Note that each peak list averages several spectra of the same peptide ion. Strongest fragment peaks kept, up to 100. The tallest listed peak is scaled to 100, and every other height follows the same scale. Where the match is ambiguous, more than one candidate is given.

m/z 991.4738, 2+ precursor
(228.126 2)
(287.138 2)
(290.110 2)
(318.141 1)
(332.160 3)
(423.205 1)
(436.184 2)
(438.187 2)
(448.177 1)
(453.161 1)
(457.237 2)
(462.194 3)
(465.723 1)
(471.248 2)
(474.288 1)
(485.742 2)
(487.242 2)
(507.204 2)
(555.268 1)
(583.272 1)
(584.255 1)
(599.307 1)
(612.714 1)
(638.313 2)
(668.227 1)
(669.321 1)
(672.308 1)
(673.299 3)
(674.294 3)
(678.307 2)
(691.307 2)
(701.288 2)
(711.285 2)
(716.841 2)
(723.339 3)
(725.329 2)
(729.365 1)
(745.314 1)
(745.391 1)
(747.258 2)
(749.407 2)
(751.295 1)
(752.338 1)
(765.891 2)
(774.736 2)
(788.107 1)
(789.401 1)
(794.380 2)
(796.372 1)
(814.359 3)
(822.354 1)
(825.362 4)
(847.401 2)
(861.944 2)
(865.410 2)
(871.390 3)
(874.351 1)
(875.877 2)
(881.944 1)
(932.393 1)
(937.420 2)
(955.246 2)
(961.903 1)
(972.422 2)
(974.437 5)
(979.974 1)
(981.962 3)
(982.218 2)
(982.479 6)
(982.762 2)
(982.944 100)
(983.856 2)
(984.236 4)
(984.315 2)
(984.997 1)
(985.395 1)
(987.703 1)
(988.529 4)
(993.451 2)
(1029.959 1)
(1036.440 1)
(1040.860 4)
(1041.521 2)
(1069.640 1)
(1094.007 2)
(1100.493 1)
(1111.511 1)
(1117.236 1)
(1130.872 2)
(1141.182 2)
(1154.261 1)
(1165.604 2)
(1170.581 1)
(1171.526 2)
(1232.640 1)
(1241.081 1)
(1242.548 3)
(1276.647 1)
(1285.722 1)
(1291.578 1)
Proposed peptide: QLVFDHAAQFFTASDER [high]
Modified residues: none | Monoisotopic mass: 1980.9330 Da | Explained intensity: 47% | Residues the ladder does not order: Q1-H6, T12-R17
Peak labels:
287.138	y2-NH3
471.248	b4-NH3
678.307	y6
723.339	b6-NH3
794.380	b7-NH3
825.362	y7
865.410	b8-NH3
972.422	y8
982.479	prec-H2O^2+
982.944	prec-NH3^2+
993.451	b9-NH3
1100.493	y9
1171.526	y10
1242.548	y11

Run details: Derived from Zea mays. Which fragmentation method? CID.